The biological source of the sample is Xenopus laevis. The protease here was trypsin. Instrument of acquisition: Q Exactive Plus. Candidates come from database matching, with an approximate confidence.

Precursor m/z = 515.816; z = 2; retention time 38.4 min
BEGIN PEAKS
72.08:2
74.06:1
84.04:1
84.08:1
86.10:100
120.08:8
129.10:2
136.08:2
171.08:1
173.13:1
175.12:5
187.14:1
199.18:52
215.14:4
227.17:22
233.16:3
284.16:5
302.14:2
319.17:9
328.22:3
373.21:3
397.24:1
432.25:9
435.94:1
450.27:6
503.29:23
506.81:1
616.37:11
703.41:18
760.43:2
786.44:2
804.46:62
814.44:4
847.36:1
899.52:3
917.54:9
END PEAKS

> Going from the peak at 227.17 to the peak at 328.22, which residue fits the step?
The spacing comes out at 101.05. That corresponds to threonine (T), residue mass 101.05.

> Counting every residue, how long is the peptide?
The peptide is 10 residues long.

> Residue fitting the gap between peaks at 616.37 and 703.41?
Between the peaks lies a gap of 87.04, matching serine (S), for which the residue mass is 87.03.

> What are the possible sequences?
{"ILTSLALGSR": "99%"}

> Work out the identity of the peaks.
  74.06 imm. T
  86.10 imm. L/I
  175.12 y1
  187.14 LT-CO internal
  199.18 a2
  215.14 LT internal
  227.17 b2
  302.14 y3-NH3
  319.17 y3
  328.22 b3
  373.21 TSLA internal
  397.24 b4-H2O
  432.25 y4
  450.27 y9-H2O++
  503.29 y5
  506.81 p-H2O++
  616.37 y6
  703.41 y7
  804.46 y8
  899.52 y9-H2O
  917.54 y9

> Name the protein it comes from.
Annexin (anxa6.L, Q6GNT0), residues 500 to 509; number of other genes with the same peptide: 1.

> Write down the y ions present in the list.
y1, y3, y4, y5, y6, y7, y8 and y9.

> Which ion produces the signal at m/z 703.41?
m/z 703.41 = y7; the last 7 residues (SLALGSR), charge 1+.

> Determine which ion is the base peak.
m/z 86.10 = imm. L/I; the immonium ion of leucine or isoleucine.